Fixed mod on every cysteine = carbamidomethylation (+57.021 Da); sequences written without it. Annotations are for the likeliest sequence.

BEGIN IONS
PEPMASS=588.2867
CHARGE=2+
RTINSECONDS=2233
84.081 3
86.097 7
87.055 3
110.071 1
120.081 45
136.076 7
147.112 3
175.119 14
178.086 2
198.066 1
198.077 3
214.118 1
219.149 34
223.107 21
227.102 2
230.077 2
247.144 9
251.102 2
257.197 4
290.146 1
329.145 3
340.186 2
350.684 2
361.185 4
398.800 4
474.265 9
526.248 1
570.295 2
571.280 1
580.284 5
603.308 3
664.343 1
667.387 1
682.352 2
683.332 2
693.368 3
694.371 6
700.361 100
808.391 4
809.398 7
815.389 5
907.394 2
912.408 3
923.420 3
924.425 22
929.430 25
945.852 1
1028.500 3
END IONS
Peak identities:
y1 +R: 175.119
y2 +D: 290.146
y4 +LA: 474.265
y5 +E: 603.308
y6 +P: 700.361
y6^2: 350.684
y8 +ND: 929.430
y9 +V: 1028.500
b2 +FV: 247.144
b3 +N: 361.185
b7: 815.389
y6-18: 682.352
y6-17: 683.332
y8-17: 912.408
a2: 219.149
internal VN: 214.118
internal PE: 227.102
internal ND: 230.077
internal VND: 329.145
internal PEL: 340.186
internal PELAD: 526.248
immonium L/I: 86.097
immonium N: 87.055
immonium F: 120.081
Call: FVNDPELADR (very high, 99%)
Error: -2.6 ppm | Explained intensity: 72% | Protein match: Alpha-1,3/1,6-mannosyltransferase ALG2 (G4VG79) | Residues whose order the peaks leave open: none
Looks chimeric with: SYDDINQYR [z=2] - b2 251.102, y4 580.284, y5 693.368, y6 808.391, y7 923.420

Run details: The biological material was derived from Schistosoma mansoni. Sample conditions: material: esophageal fragment of adult worm; time: adult, 45 days after mouse infection. Protein digestion was performed with trypsin. Instrument of acquisition: Q Exactive HF.